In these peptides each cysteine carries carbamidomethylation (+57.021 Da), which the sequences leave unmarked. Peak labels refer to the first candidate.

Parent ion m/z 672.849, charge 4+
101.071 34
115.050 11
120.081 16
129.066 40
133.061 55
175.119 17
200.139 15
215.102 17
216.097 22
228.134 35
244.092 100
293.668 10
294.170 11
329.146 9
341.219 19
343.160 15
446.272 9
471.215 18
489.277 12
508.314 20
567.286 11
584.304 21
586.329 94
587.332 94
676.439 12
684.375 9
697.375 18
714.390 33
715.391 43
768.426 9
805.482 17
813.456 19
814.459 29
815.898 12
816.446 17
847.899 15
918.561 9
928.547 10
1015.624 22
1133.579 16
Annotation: 228.134 is b2; 101.071 is immonium Q; 584.304 is b5; 471.215 is b4; 175.119 is y1; 1133.579 is y10; 200.139 is a2; 847.899 is y15 2+; 815.898 is y15-CH4SO 2+; 446.272 is y4; 768.426 is b7
Best candidate: NLQDIIAILGM[+15.9949]DELSEDDKLTVAR
Probability correct: 90%
Other possibilities: none
Theoretical neutral mass: 2687.3688 Da
Backbone bonds with an ion: 8 of 23
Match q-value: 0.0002
Order not fixed by the main ion series: N1-L2, Q3-D4, I6-A7, G10-L14, S15-L20, T21-A23

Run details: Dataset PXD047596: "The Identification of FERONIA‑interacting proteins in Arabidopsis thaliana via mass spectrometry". Sample source (organism): Arabidopsis thaliana. Digestion of the proteins employed trypsin. Peptides were fragmented with HCD and the spectra were recorded on Q Exactive HF-X.